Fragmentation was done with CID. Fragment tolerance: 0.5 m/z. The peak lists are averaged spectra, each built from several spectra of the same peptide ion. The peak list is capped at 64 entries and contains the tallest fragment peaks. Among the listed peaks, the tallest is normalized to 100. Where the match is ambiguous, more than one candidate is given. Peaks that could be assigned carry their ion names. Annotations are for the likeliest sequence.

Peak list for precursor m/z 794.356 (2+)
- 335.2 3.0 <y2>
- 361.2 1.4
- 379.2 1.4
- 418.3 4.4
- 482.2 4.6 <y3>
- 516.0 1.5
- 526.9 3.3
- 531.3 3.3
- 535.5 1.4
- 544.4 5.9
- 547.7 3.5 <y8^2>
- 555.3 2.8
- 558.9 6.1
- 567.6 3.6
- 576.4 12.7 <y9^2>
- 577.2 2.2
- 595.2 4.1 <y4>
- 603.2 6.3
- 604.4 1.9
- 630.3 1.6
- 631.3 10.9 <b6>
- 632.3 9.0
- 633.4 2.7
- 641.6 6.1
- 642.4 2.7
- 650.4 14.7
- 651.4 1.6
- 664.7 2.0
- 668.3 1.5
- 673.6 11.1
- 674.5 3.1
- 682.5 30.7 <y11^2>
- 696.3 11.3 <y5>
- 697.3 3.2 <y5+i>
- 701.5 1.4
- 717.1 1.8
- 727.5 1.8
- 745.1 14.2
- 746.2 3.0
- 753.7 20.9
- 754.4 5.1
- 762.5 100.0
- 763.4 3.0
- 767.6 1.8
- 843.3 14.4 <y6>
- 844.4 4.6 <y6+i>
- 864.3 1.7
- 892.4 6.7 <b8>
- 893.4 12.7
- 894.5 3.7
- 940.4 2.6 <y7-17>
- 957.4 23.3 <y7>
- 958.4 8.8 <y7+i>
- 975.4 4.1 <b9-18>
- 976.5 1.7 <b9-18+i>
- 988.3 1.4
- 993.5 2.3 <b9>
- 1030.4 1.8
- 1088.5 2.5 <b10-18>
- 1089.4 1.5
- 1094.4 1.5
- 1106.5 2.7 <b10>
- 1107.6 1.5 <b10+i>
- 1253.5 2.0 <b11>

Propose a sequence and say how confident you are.
Q[Gln->pyro-Glu]LPDGHNFTLM[Oxidation]C[Carbamidomethyl]R
Assignment confidence: very strong